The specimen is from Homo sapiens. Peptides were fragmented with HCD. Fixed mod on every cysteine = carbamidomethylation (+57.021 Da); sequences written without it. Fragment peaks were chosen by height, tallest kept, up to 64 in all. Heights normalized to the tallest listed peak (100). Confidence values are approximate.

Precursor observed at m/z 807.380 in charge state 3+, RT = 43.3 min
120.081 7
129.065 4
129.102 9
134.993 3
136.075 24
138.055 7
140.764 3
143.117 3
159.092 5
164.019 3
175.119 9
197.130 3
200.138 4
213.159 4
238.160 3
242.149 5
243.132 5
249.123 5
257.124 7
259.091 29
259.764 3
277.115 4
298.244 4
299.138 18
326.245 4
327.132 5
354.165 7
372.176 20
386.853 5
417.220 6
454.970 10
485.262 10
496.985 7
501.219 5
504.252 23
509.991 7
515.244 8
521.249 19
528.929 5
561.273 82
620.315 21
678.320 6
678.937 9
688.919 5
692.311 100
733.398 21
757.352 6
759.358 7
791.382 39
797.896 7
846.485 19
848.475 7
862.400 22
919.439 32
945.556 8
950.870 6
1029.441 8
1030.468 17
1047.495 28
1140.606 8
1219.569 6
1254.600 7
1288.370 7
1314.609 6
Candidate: EEIIEGNSVDSSIQQVMGSGGQR [confident]
Formula: C97H162N30O40S | Monoisotopic mass: 2419.1285 Da | Intensity explained: 53% | From protein: GA-binding protein subunit beta-2 (GABPB2, Q8TAK5) | Residues: 249-271 | Species: Homo sapiens | Order not shown by the fragments: E5-I13, G20-Q22
Interpreted peaks: 175.12: y1 | 242.15: int(IQ) | 243.13: int(EI) | 257.12: int(QQ) | 259.09: b2 | 354.17: b3-H2O | 372.18: b3 | 417.22: y4 | 485.26: b4 | 504.25: y5 | 515.24: y10-H2O^2+ | 561.27: y6 | 692.31: y7 | 791.38: y8 | 919.44: y9 | 1030.47: y10-NH3 | 1047.50: y10